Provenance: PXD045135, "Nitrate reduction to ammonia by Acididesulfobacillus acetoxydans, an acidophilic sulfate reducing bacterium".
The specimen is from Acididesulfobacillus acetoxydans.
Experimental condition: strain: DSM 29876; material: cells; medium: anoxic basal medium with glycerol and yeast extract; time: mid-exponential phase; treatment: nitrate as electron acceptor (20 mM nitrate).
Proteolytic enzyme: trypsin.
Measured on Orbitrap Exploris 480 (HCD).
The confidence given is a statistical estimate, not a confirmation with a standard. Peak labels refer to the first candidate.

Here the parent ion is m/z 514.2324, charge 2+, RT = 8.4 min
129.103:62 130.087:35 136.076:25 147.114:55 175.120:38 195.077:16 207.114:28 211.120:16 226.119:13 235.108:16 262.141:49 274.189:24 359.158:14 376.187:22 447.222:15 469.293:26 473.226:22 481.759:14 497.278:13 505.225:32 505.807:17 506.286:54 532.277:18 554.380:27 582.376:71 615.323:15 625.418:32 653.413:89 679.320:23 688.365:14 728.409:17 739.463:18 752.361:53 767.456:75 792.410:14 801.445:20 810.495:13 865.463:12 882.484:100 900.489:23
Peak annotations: 752.361: y6, 175.120: y1, 505.225: parent-H2O²⁺, 136.076: imm. Y, 274.189: y2, 532.277: y4
Suggested sequence: QM[+15.9949]GYEEVR
Estimated probability: 99%
Monoisotopic mass: 1026.4440 Da | Bonds covered: 4 of 7 | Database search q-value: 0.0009 | Species: Acididesulfobacillus acetoxydans | Precursor neutral mass: 1026.450 Da | Order not shown by the fragments: Q1-M2, G3-Y4
Apparently also in the isolation window: ARLGALANDK (2+), giving 147.114: y1, 262.141: y2, 447.222: y4, 582.376: b6, 653.413: b7, 688.365: y7, 767.456: b8, 801.445: y8, 882.484: b9